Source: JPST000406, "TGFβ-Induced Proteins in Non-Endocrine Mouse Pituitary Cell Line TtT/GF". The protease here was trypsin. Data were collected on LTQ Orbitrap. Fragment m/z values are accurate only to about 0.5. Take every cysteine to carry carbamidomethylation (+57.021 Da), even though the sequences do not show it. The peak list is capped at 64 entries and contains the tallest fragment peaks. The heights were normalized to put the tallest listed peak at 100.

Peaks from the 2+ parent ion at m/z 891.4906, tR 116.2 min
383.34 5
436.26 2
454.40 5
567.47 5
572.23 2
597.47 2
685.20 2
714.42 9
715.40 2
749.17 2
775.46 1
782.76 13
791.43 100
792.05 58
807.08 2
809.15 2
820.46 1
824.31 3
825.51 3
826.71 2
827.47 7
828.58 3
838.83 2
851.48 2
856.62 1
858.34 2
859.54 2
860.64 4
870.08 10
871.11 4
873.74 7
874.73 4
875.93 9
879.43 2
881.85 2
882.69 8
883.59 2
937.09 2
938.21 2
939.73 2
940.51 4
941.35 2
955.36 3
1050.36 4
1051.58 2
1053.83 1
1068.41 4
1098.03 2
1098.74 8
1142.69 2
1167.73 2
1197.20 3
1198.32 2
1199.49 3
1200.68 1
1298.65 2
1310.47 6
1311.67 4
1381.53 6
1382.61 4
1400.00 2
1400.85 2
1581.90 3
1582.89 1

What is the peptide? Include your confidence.
SIPDAMNLILFLATEK(+6) (very strong, 99%)

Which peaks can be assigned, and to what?
y(14)++ (791.43), y(14)-H2O++ (782.76), y(6)+ (714.42), parent-H2O++ (882.69), y(7)+ (827.47), y(5)+ (567.47), y(3)+ (383.34), y(4)+ (454.40), y(8)+ (940.51), b(10)+ (1068.41), b(8)-NH3+ (825.51), b(8)-H2O+ (824.31), y(7)+ 13C (828.58), b(9)+ (955.36), y(14)+ (1581.90), y(10)+ (1167.73), b(13)+ (1400.00), y(6)+ 13C (715.40), y(8)+ 13C (941.35), b(8)-NH3+ 13C (826.71), b(13)+ 13C (1400.85), y(14)+ 13C (1582.89)